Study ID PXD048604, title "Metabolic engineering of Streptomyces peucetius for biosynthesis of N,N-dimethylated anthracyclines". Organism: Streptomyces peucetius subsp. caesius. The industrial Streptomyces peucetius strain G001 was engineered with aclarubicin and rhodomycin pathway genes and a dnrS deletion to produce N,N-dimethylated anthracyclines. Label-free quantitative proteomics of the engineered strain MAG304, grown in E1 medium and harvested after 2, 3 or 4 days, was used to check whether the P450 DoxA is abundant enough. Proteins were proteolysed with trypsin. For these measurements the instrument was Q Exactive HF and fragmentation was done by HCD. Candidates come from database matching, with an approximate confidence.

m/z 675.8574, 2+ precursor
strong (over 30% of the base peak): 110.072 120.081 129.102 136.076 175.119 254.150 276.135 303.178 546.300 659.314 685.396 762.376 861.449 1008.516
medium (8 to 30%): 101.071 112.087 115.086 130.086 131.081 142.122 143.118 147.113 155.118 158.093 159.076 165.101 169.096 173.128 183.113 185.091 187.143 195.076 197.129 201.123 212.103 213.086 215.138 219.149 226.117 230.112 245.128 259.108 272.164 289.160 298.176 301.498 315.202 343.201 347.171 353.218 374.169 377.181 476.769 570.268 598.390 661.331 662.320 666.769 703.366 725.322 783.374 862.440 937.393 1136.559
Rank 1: LTGAFVTDAATAGR
Est. probability: 99%
Calculated monoisotopic mass: 1349.6939 Da; Mass error: +4.7 ppm; Explained intensity: 59%; Protein: FGGY family carbohydrate kinase (OGH68_33250, A0ABY6IFP1); Protein's organism: Streptomyces peucetius; Observed mass: 1349.700 Da
Ion assignments:
ion	m/z
y1	175.12
y3	303.18
y8	762.38
immonium F	120.08
y6	546.30
b3-H2O	254.15
y9	861.45
int GAF	276.14
y10	1008.52
y1-NH3	158.09
y12	1136.56
a2	187.14
int TGA	230.11
int TG	159.08
int VT	201.12
b2	215.14
int TGA-H2O	212.10
y7	661.33
b4	343.20
a4	315.20
immonium R-NH3	112.09
int TGAF	377.18
int VT-CO	173.13
b2-H2O	197.13
int VT-H2O	183.11
b3	272.16
int TG-CO	131.08